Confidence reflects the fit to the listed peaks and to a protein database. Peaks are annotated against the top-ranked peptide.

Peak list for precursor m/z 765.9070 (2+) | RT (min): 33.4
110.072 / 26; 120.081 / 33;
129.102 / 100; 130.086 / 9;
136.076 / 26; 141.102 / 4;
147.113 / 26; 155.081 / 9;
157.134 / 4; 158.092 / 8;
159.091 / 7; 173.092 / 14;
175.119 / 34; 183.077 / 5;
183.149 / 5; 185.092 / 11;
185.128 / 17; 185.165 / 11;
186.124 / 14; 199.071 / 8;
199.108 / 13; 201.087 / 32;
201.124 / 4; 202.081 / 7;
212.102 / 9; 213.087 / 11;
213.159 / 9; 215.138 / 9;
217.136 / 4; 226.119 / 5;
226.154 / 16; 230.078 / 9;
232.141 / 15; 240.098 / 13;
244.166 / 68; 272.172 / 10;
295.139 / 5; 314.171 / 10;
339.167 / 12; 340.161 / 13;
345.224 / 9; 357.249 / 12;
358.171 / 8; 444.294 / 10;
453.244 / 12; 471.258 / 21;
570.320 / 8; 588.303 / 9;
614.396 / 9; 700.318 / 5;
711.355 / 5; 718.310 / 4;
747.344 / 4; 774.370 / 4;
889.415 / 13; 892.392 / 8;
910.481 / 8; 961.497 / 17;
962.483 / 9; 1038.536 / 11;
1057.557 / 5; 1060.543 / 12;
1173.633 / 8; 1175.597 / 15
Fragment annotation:
y1 147.113
y2 244.166
y3 357.249
y9 961.497
y10 1060.543
y11 1173.633
b2 230.078
b3 358.171
b4 471.258
b5 570.320
y1-H2O 129.102
y1-NH3 130.086
y2-H2O 226.154
b3-H2O 340.161
b4-H2O 453.244
a2 202.081
Peptide call: (cam)-DGKLVSESSDVLPK (70%)
Observed mass: 1529.799 Da

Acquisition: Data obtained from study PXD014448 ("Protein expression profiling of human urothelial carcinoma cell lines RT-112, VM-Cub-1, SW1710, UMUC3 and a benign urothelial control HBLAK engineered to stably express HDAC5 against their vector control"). Biological source: Homo sapiens. Protease for the digest: trypsin. For these measurements the instrument was Q Exactive and fragmentation was done by HCD.